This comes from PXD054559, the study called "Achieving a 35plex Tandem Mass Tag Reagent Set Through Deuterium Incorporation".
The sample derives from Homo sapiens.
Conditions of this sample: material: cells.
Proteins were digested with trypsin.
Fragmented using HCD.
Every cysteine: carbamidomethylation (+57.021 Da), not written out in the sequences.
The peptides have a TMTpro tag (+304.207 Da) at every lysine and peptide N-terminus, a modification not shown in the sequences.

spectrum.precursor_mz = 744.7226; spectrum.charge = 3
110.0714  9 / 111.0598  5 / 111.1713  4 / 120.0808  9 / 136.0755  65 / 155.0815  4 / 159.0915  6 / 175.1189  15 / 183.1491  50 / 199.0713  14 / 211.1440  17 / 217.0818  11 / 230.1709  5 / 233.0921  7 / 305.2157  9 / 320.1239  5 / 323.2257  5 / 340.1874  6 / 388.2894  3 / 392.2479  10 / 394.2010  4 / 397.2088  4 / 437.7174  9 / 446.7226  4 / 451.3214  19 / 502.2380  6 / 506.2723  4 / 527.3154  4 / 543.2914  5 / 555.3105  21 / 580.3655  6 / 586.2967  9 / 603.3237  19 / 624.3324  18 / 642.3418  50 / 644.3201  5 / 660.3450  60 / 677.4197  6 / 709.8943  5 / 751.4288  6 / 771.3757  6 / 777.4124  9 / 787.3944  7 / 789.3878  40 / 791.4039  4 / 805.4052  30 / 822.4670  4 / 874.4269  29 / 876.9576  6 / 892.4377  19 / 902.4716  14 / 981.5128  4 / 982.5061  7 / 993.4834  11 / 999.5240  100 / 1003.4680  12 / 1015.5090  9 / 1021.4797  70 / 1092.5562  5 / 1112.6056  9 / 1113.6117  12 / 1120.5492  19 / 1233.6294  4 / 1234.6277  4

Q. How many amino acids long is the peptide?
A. Peptide length = 17 residues.

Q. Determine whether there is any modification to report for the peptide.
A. None to report.

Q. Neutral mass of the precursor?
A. 2231.146 Da, calculated as (m/z − 1.00728) × 3.

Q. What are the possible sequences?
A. SYSYSEVLPIEGPPSFR (0.99)

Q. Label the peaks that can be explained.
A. immonium F 120.0808, immonium Y 136.0755, internal GP 155.0815, y1 175.1189, internal LP-CO 183.1491, internal SE-H2O 199.0713, internal LP 211.1440, internal SE 217.0818, whole tag 305.2157, internal PIE 340.1874, b1 392.2479, internal PIEG 397.2088, y4 506.2723, a2 527.3154, b2 555.3105, y5-NH3 586.2967, y5 603.3237, b3-H2O 624.3324, b3 642.3418, y6 660.3450, y7-H2O 771.3757, a4 777.4124, b4-H2O 787.3944, y7 789.3878, b4 805.4052, b5-H2O 874.4269, b5 892.4377, y8 902.4716, y9-H2O 981.5128, y9-NH3 982.5061, a6 993.4834, y9 999.5240, b6-H2O 1003.4680, b6 1021.4797, a7 1092.5562, y10 1112.6056, y10+i 1113.6117, b7 1120.5492, b8 1233.6294, b8+i 1234.6277

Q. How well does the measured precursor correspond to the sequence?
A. Using the theoretical m/z of 744.7218, one obtains an error of +1.1 ppm.